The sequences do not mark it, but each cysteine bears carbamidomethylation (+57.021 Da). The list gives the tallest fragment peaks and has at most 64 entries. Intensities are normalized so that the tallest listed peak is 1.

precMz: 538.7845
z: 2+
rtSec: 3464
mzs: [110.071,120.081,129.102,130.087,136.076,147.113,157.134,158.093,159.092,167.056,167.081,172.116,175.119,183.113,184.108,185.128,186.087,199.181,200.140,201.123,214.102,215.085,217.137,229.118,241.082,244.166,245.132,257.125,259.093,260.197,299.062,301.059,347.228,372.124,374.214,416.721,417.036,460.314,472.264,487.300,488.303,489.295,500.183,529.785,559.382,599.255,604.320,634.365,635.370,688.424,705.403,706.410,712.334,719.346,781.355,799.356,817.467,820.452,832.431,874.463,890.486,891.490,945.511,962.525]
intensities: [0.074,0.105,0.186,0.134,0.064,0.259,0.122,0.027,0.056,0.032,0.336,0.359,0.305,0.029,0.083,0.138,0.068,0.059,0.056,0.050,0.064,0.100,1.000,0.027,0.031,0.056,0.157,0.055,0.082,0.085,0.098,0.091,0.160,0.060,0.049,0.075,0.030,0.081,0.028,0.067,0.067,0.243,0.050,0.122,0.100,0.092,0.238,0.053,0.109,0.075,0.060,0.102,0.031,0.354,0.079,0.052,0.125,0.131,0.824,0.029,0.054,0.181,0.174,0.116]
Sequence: MILDDWKR
Certainty: 90%
Formula: C48H77N13O13S
Theoretical neutral mass: 1075.5485 Da
Neutral mass: 1075.554 Da
Residues the ladder does not order: W6-K7
Annotation: 217.137 -> a2 | 832.431 -> y6 | 719.346 -> y5 | 175.119 -> y1 | 489.295 -> y3 | 604.320 -> y4 | 945.511 -> y7 | 245.132 -> b2 | 416.721 -> y6^2 | 159.092 -> immonium W | 201.123 -> internal LD-28 | 472.264 -> y3-17 | 158.093 -> y1-17 | 229.118 -> internal LD
Looks chimeric with: LAANAFLAQR/2 at m/z 537.81, with 185.128 -> b2 | 374.214 -> y3 | 487.300 -> y4 | 634.365 -> y5 | 705.403 -> y6 | 890.486 -> y8

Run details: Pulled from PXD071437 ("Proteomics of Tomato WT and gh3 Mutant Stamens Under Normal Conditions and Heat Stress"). In terms of species, the sample is from Solanum lycopersicum. Digest: trypsin. Data acquired on Q Exactive.